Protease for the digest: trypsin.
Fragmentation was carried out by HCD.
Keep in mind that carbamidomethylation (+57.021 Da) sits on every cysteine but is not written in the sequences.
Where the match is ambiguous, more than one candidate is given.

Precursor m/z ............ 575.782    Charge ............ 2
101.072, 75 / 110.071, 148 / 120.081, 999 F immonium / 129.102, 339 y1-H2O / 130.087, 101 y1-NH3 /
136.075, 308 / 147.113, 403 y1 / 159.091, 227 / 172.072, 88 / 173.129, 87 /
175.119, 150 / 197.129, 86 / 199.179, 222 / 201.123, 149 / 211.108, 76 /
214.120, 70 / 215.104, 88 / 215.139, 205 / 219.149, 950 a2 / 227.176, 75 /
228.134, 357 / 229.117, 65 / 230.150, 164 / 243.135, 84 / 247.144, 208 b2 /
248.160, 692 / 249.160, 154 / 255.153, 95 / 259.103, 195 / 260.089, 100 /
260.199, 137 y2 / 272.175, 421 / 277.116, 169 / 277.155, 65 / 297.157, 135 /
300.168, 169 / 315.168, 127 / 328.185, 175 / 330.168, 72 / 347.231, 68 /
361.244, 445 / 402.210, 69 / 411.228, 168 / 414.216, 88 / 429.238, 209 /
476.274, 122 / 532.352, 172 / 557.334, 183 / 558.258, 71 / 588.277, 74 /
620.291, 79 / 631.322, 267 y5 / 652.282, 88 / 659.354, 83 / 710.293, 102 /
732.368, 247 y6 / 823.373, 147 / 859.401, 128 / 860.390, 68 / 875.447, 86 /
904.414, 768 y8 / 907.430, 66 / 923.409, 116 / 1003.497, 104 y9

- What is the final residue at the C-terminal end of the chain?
  Lysine, i.e. K.

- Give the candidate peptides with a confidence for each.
  FVGDTPNCLK
Confidence in the match: 99%

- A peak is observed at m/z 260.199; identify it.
  m/z 260.199 is due to y2, that is, the last 2 residues (LK), charge 1+.

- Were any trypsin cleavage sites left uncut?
  The peptide contains none.

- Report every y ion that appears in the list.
  y1, y2, y5, y6, y8 and y9.

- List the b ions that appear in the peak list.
  b2.